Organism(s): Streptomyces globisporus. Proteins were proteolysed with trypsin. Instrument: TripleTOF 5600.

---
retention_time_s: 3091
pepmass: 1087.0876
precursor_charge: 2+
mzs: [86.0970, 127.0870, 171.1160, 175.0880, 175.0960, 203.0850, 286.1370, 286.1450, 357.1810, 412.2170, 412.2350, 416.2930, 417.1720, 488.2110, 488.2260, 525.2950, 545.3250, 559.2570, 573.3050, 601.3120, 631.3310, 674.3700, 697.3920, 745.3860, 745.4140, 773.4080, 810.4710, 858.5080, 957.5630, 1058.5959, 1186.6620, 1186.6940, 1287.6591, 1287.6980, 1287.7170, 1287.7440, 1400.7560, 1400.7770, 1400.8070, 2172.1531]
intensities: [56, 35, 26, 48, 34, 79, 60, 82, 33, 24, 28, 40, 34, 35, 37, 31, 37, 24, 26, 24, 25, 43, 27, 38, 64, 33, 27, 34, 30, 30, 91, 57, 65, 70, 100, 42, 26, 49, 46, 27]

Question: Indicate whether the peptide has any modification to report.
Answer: No, none to report.

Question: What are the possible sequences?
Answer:
  AMLGDIATLTGATVIAEEVGLK (confidence 99%)

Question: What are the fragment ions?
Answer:
- L/I immonium, 86.10
- a2, 175.09
- b2, 203.09
- y4, 416.29
- b5, 488.21
- y5, 545.33
- a6, 573.31
- b6, 601.31
- y6, 674.37
- y7, 745.41
- y8, 858.51
- y9, 957.56
- y10, 1058.60
- y12, 1186.66
- y13, 1287.72
- y14, 1400.81

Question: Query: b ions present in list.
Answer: b2, b5 and b6.

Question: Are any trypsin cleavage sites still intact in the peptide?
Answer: Missed cleavages: none.